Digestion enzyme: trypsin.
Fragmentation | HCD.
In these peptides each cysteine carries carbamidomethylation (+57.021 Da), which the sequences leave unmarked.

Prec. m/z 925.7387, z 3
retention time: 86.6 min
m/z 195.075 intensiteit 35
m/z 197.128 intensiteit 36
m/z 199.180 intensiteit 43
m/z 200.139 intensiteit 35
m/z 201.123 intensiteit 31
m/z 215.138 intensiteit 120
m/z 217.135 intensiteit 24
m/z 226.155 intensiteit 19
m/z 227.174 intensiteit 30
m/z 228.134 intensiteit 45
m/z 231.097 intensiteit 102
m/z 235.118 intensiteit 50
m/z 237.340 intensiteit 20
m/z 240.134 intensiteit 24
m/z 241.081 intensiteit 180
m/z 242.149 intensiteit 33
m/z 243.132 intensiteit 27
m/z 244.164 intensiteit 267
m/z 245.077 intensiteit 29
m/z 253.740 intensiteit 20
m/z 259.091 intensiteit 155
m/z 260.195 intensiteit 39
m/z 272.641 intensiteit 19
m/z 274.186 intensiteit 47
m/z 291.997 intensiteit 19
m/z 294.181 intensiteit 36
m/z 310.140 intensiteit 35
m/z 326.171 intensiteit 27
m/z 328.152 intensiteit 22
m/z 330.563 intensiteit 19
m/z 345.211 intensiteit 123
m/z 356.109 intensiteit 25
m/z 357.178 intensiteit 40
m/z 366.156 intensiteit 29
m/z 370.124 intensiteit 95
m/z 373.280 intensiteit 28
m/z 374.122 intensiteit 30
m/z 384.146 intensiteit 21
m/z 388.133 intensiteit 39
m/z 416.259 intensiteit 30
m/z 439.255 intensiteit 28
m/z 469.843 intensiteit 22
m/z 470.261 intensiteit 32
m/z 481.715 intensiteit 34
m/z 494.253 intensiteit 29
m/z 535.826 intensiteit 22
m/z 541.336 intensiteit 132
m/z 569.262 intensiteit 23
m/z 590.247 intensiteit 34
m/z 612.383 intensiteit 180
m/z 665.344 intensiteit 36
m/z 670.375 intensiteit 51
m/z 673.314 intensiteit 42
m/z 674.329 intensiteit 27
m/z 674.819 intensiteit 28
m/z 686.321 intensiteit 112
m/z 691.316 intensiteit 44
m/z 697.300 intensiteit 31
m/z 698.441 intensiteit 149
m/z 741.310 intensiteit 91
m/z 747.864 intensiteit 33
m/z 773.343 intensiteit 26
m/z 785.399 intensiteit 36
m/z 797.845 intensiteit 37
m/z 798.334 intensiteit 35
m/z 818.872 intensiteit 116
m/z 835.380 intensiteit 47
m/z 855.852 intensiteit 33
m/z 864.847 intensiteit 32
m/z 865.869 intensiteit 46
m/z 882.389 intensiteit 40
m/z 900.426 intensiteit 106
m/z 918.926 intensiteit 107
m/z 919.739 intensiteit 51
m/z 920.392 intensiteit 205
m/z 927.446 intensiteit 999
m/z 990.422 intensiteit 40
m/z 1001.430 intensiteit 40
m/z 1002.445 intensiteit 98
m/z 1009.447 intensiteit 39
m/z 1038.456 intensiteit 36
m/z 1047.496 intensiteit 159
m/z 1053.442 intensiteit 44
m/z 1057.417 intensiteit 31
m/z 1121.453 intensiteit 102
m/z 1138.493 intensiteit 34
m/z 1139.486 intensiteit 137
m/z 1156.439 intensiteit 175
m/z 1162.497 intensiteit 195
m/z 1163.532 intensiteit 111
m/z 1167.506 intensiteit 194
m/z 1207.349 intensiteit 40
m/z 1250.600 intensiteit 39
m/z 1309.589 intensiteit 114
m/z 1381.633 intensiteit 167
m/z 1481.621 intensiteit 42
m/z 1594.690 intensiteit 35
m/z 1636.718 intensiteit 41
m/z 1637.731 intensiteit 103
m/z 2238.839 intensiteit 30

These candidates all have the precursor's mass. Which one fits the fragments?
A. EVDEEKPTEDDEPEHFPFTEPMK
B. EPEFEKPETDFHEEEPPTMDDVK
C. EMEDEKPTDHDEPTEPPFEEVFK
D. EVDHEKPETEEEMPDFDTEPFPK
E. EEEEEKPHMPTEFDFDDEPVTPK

The answer is E. Compare the matched b and y ions: 0 for A, 0 for B, 3 for C, 3 for D and 13 for E.

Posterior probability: 0.99
Peak assignments: y2 244.164 | y3 345.211 | y5 541.336 | y6 670.375 | y7 785.399 | y8 900.426 | y9 1047.496 | y11 1309.589 | y14 1636.718 | y14(2+) 818.872 | b2 259.091 | b3 388.133 | b14(2+) 864.847 | y2-H2O 226.155 | b2-H2O 241.081 | b3-H2O 370.124 | b9-H2O 1121.453 | b13-H2O(2+) 798.334 | b14-H2O(2+) 855.852 | a2 231.097 | int EPV 326.171 | int PHM 366.156 | int KPHM 494.253 | int PTEFD 590.247